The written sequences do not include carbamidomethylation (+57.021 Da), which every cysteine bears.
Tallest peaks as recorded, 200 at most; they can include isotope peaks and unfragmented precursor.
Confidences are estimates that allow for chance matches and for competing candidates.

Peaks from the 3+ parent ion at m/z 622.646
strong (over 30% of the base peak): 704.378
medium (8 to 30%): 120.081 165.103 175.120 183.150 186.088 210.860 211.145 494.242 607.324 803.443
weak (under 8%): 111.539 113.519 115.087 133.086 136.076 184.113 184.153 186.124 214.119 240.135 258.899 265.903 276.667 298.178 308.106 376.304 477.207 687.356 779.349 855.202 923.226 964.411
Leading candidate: FCTAEGLANVVPLSTMR, probability 0.99
Modified residues: only the fixed ones
Formula: C80H132N22O25S2
Intensity explained: 78%
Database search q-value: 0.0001
Source protein: Thiol peroxidase (tpx, Q0K6X1)
Position in protein: 93-109
Organism: Cupriavidus necator
Order taken from the database: F1-C2, T3-L7, A8-N9, S14-M16
Fragment ions: y(1) 175.12, y(4) 494.24, y(5) 607.32, y(6) 704.38, y(7) 803.44, b(2) 308.11, b(7) 779.35, b(9) 964.41, y(4)-NH3 477.21, y(6)-NH3 687.36, PL-CO internal 183.15, AN internal 186.09, NV-CO internal 186.12, PL internal 211.15, NV internal 214.12, PLS internal 298.18, F immonium 120.08, PL-CO internal 13C 184.15

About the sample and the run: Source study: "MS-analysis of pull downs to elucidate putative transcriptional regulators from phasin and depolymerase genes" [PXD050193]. Sample: Cupriavidus necator H16. Sample details: strain: Re2058/pCB113 (derived from H16); material: promoter pull-down eluate from crude protein extract; medium: mineral salts medium with canola oil and urea; treatment: promoter DNA pull-down. Protease used: trypsin. Analysis was carried out on Q Exactive HF. Fragments with a clear isotope pattern were recalculated as singly charged ions.